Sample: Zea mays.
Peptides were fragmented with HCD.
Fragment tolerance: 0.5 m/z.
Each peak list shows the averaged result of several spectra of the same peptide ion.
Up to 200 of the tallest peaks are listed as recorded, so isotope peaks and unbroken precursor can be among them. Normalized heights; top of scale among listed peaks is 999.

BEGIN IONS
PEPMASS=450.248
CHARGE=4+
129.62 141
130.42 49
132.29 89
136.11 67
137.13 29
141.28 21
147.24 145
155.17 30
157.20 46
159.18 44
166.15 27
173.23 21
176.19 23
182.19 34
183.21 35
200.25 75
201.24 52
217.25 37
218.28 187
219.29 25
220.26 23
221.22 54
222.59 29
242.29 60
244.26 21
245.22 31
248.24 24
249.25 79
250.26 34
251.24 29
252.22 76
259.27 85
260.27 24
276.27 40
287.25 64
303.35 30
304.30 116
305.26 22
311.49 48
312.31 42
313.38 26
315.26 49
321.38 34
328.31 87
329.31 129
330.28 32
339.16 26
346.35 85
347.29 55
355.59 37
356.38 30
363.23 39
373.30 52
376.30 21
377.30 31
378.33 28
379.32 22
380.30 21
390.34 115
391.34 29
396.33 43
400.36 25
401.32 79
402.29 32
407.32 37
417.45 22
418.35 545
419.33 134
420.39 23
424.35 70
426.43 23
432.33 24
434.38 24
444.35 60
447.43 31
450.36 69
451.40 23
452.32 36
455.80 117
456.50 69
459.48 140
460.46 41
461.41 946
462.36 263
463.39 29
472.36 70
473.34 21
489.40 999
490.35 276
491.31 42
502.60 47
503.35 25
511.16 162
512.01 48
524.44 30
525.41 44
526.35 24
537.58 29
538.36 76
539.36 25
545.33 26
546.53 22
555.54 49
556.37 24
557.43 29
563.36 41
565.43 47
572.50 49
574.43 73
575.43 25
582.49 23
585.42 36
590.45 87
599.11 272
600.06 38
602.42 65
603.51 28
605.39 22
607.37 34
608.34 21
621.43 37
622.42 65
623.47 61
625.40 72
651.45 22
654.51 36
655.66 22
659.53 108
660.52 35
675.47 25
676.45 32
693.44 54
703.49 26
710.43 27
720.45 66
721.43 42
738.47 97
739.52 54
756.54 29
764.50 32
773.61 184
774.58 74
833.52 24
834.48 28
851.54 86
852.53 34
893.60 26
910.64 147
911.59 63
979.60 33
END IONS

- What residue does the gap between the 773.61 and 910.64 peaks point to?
  A difference of 137.03 is observed; it matches histidine (H), residue mass 137.06.

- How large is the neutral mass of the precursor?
  First m/z − 1.00728, then × 4: 1796.963 Da.

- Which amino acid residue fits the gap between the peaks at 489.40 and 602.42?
  The observed gap, 113.02, agrees with the residue mass of leucine or isoleucine (L/I), 113.08.

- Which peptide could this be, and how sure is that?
    RFNALSAQHNSLLQAK	99%

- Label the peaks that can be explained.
  - 147.24: y(1)
- 218.28: y(2)
- 304.30: b(2)
- 328.31: y(3)-H2O
- 329.31: y(3)-NH3
- 346.35: y(3)
- 390.34: a(3)
- 418.35: b(3)
- 419.33: b(3) isotope
- 455.80: y(8)++
- 459.48: y(4)
- 460.46: y(4) isotope
- 461.41: y(13)+++ or a(4)
- 489.40: b(4)
- 490.35: b(4) isotope
- 572.50: y(5)
- 599.11: y(11)++
- 602.42: b(5)
- 603.51: b(5) isotope
- 659.53: y(6)
- 660.52: y(6) isotope
- 773.61: y(7)
- 774.58: y(7) isotope
- 910.64: y(8)
- 911.59: y(8) isotope